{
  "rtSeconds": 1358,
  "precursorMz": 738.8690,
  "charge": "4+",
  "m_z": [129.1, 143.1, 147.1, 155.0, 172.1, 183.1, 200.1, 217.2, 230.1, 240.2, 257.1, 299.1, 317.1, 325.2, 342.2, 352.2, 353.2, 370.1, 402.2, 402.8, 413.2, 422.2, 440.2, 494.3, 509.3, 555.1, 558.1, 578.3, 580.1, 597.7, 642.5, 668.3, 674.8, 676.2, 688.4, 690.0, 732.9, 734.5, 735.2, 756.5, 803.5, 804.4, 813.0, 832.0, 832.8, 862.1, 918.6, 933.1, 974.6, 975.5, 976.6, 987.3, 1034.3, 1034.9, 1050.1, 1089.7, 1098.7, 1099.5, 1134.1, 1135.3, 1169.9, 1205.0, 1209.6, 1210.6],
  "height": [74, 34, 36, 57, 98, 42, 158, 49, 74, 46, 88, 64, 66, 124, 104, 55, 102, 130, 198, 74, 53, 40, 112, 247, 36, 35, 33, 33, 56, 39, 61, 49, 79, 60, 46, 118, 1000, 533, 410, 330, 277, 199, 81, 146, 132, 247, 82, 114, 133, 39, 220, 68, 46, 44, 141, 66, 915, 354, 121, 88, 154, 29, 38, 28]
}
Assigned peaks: y1+ +K (147.1), y5+ (578.3), y7+ +PQ (803.5), y7++ (402.2), y9+ +PS (987.3), y9++ (494.3), y15++ (832.0), y17++ +SD (933.1), y18++ +S (976.6), y19++ +F (1050.1), y20++ +P (1098.7), y20+++ (732.9), y21++ +A (1134.1), y21+++ (756.5), y22++ +A (1169.9), y23++ +A (1205.0), y25+++ +SS (862.1), y27+++ +GL (918.6), b2+ +QA (200.1), b3+ +G (257.1), b4+ +L (370.1), y20-H2O++ (1089.7), b2-NH3+ (183.1), b3-NH3+ (240.2), b4-H2O+ (352.2), b4-NH3+ (353.2), b5-NH3+ (440.2), b8-H2O+ (668.3), b20-H2O++ (974.6), a2+ (172.1), a4+ (342.2), parent-H2O++++ (734.5)
Sequence: QAGLSSAAAPFSSDSPRPTHPSPQSSTRK - very high, 99%
PTMs: none
Molecular formula: C124H198N40O44
Monoisotopic mass: 2951.4486 Da
Error: -0.6 ppm
Cleavages seen: 15 of 28
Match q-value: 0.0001
From protein: Calmodulin-regulated spectrin-associated protein 2 (Camsap2, Q8C1B1)
Position in protein: 922-950
Protein's organism: Mus musculus
Residues whose order the peaks leave open: Q1-A2, S13-D14, S15-H20, P21-S22, P23-Q24, S25-R28

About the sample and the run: Taxonomy: Mus musculus. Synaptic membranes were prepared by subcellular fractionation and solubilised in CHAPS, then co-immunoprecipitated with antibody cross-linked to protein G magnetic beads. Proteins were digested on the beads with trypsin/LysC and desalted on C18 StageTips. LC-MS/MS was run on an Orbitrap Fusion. The sample: strain: Swiss; material: brain synaptic membrane fraction; time: postnatal day 15; extract: co-immunoprecipitation, on-bead tryptic digest. Peptides were generated by digestion with trypsin. Spectra from Orbitrap Fusion, fragmentation method HCD. MS2 resolution: low (0.5 m/z tolerance).